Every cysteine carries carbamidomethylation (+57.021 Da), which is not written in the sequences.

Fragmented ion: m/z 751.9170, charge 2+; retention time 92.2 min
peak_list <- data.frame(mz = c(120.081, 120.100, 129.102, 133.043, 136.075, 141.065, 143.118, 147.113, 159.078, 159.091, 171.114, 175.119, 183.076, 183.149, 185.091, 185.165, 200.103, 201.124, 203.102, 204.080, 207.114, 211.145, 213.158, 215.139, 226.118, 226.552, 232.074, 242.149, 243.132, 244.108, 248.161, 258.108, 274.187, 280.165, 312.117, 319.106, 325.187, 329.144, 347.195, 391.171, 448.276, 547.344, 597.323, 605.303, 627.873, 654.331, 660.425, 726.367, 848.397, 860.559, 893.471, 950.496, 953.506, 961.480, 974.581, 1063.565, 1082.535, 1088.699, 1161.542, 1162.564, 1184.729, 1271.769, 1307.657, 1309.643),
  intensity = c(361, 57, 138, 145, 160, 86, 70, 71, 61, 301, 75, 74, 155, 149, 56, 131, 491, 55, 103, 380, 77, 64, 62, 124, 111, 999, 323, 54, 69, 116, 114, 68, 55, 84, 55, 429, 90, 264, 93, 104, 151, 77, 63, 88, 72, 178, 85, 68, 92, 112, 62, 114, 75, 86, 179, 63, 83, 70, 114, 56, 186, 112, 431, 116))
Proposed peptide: CASPINSLLVSITK
Certainty: high
Modified residues: only the fixed ones; Elemental formula: C65H115N17O21S; Calculated monoisotopic mass: 1501.8174 Da; Explained intensity: 28%; Bond coverage: 8 of 13; Protein: Flavodoxin (CBS1_09955, A0AAE5XCB7); Neutral mass: 1501.819 Da; Stretches of unproven order: C1-A2, P4-I5, N6-L8, S11-I12
Fragment annotation:
y1 147.113
y2 248.161
y4 448.276
y5 547.344
y6 660.425
y9 974.581
y11 1184.729
y12 1271.769
b2 232.074
b3 319.106
y1-H2O 129.102
y12-NH3²⁺ 627.873
a1 133.043
a2 204.080
internal-PIN 325.187
Probable co-eluting peptide: AQELFGWLPQEVQEHIAEK (3+), giving b2 200.103, b3 329.144, y3 347.195, y8 953.506, y11 1307.657

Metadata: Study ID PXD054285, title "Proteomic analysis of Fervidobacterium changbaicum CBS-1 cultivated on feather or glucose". The sample was taken from Fervidobacterium changbaicum. Sample details: strain: CBS-1; genome: CP026721. The protease used was trypsin. Acquired on Orbitrap Exploris 480.